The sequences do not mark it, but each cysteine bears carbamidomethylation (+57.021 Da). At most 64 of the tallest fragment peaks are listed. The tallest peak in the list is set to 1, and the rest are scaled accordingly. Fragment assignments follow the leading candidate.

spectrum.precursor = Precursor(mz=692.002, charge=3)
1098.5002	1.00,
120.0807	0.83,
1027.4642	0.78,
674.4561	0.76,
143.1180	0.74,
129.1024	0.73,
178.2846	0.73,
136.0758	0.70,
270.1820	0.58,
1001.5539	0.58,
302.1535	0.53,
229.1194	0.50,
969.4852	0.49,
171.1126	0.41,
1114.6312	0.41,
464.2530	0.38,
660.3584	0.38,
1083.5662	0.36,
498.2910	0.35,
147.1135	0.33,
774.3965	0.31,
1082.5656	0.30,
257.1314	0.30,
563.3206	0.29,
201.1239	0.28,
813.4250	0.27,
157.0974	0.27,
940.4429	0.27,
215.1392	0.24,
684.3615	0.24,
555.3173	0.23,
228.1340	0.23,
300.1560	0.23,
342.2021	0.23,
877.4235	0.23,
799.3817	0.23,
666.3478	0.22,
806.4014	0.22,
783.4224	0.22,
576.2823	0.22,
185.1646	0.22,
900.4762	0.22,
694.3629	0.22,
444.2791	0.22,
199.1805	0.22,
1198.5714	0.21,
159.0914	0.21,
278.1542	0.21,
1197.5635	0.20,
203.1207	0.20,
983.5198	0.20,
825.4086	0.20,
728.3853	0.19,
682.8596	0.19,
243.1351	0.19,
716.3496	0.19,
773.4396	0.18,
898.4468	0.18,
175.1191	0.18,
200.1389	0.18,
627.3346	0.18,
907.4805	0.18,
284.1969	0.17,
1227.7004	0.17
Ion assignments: {"y1 +K": 147.1135, "y2 +M": 278.1542, "y4 +SV": 464.2530, "y5 +V": 563.3206, "y6 +M": 694.3629, "y7 +M": 825.4086, "y8 +D": 940.4429, "y9 +S": 1027.4642, "y10 +A": 1098.5002, "y11 +V": 1197.5635, "b2 +GL": 171.1126, "b3 +M": 302.1535, "b8": 877.4235, "y1-H2O": 129.1024, "a2": 143.1180, "imm. Y": 136.0758, "y11+i": 1198.5714}
Best hit: GLMVYANQVASDMMVSVMK
ID confidence: almost certain
Mods: none; Chemical formula: C88H148N22O27S4; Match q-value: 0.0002; Stretches of unproven order: G1-L2, V4-Q8, S16-V17

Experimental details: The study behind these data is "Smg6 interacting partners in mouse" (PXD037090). Sampled organism(s): Mus musculus. Cleavage enzyme: trypsin. Mass spectrometer LTQ Orbitrap Elite, fragmentation HCD.